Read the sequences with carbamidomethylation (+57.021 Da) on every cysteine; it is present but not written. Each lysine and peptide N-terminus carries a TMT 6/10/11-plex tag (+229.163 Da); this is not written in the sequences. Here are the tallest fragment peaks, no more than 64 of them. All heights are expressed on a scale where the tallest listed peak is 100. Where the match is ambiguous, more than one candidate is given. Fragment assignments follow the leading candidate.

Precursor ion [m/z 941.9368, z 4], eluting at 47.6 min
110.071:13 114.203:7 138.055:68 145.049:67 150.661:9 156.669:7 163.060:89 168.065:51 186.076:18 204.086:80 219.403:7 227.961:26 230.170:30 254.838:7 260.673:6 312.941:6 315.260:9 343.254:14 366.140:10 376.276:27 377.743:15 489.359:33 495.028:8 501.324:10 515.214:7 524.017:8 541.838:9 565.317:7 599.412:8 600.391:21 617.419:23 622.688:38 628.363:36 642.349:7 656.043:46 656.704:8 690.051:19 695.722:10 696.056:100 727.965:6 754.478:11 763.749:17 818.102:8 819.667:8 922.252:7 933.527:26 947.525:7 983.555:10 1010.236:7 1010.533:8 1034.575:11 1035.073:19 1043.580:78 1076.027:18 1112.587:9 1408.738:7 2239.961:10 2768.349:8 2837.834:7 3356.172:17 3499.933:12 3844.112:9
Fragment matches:
ion	m/z
y1	376.28
y2	489.36
y3	617.42
y4	754.48
y4^2+	377.74
y9^2+	642.35
b1	343.25
b3	501.32
b4	600.39
y3-18	599.41
b9-17	1112.59
a1	315.26
ox HexNAc fragment	138.06
ox HexNAc-2H2O	168.07
ox HexNAc-H2O	186.08
ox HexNAc	204.09
ox HexHexNAc	366.14
Y0^3+	628.36
Y1^3+	696.06
Y2^3+	763.75
Y1^2+	1043.58
imm. H	110.07
tag ion	230.17
Potential peptides:
* ISAVNNATEHQLK plus an N-glycan near 1882 Da; its composition is open (confidence 90%)
Observed mass: 3763.718 Da

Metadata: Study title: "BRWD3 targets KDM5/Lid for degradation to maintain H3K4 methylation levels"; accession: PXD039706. Organism: Drosophila melanogaster. Conditions of this sample: material: embryos; time: 18-24 h after egg laying; extract: anti-HA immunoprecipitation; mixed conditions: BRWD3-HA IP and Oregon-R control IP, 3 replicates each. Protease for the digest: trypsin. Precursors were fragmented using HCD; instrument: Orbitrap Fusion.